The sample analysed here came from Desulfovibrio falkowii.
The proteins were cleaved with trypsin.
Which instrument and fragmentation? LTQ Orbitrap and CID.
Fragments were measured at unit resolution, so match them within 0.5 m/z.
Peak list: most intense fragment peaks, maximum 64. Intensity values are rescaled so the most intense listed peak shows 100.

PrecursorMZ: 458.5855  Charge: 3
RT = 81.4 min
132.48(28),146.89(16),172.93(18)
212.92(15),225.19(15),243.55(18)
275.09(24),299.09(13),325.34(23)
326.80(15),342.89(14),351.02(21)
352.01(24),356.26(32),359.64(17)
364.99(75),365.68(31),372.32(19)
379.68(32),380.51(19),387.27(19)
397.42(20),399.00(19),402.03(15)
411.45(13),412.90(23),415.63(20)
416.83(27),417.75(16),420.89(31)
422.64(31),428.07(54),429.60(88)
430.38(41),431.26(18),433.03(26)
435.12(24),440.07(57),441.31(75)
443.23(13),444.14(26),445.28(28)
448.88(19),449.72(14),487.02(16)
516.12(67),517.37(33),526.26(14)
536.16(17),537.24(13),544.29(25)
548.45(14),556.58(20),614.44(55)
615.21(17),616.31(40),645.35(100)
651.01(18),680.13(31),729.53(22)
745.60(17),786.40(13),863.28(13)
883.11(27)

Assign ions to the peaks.
275.09 [y2 +QK], 516.12 [y5 +GAL], 645.35 [y6 +E], 379.68 [y7^2+ +L], 444.14 [y8^2+ +E], 536.16 [y10^2+ +LA], 616.31 [b5], 729.53 [b6 +L], 364.99 [b6^2+], 429.60 [b7^2+ +E], 614.44 [b11^2+], 441.31 [y4-H2O], 420.89 [b7-H2O^2+]

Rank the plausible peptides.
C[+71.0371]KLAELEGALQK
Confidence in the match: confident, 98%
Close rivals: nothing close